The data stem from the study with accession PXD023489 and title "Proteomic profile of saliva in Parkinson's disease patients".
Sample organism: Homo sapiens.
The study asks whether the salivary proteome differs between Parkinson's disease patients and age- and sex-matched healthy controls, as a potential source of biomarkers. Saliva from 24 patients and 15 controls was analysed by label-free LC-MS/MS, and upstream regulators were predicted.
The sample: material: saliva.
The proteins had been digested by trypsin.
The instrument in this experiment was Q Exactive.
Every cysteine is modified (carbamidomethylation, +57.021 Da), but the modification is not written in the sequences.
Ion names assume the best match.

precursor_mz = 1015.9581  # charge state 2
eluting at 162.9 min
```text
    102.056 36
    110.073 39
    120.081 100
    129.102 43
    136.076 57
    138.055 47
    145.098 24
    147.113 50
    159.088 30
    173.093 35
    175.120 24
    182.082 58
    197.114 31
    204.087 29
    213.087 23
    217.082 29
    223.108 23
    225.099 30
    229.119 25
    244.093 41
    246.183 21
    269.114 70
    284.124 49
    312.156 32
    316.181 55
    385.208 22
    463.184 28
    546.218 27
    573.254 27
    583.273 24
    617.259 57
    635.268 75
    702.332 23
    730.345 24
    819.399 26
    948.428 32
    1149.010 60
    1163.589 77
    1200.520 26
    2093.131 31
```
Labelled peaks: 182.082 is y1 | 269.114 is y2 | 173.093 is b2 | 635.268 is b6 | 948.428 is b9 | 546.218 is b5-H2O | 617.259 is b6-H2O | 730.345 is b7-H2O | 145.098 is a2 | 385.208 is int. EAIA | 463.184 is int. AFDE | 102.056 is imm(E) | 120.081 is imm(F) | 136.076 is imm(Y)
Proposed peptide: TAFDEAIAELDTLNEESY
ID confidence: very likely
PTMs: none; Matched intensity: 41%; Protein: 14-3-3 protein beta/alpha (YWHAB, P31946); Residues: 196-213; Species: Homo sapiens; Measured neutral mass: 2029.902 Da